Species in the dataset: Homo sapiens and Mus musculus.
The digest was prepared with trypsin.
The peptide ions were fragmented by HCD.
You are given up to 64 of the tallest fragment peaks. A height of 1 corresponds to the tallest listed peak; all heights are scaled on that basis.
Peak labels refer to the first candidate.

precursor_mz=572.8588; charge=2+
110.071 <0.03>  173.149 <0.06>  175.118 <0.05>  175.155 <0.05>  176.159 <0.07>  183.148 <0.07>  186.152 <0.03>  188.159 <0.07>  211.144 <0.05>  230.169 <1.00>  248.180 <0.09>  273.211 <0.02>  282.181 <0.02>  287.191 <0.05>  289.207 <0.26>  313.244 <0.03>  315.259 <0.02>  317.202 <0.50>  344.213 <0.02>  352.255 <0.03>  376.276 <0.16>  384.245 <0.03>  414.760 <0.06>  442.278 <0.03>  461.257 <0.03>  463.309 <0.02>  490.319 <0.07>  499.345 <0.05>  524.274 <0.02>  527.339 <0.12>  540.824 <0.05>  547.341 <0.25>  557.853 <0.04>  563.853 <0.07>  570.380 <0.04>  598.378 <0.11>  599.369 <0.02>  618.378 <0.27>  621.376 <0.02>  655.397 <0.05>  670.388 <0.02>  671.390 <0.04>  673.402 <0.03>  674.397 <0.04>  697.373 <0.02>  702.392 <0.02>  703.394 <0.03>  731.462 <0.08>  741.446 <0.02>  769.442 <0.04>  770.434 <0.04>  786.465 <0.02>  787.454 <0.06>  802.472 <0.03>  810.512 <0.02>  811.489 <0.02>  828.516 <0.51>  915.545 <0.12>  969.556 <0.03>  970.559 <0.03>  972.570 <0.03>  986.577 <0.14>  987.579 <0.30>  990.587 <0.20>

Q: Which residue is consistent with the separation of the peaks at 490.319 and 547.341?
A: A residue mass of 57.021, that of glycine (G), matches the observed gap of 57.022.

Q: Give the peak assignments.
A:
m/z 230.169: tag ion
m/z 828.516: y6
m/z 317.202: b1
m/z 618.378: y4
m/z 289.207: a1
m/z 547.341: y3
m/z 376.276: y1
m/z 527.339: b3
m/z 598.378: b4
m/z 731.462: y5
m/z 183.148: int PL-CO
m/z 490.319: y2
m/z 563.853: prec-H2O^2
m/z 414.760: y6^2
m/z 499.345: a3
m/z 211.144: int PL
m/z 655.397: b5
m/z 769.442: b6
m/z 570.380: a4
m/z 811.489: y6-NH3
m/z 741.446: a6
m/z 282.181: int PLA

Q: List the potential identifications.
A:
1) [TMT6plex]-SPLAGNK[TMT6plex], 99%

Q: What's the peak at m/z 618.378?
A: The ion y4 gives the peak at m/z 618.378; it corresponds to the last 4 residues (AGNK), charge 1+.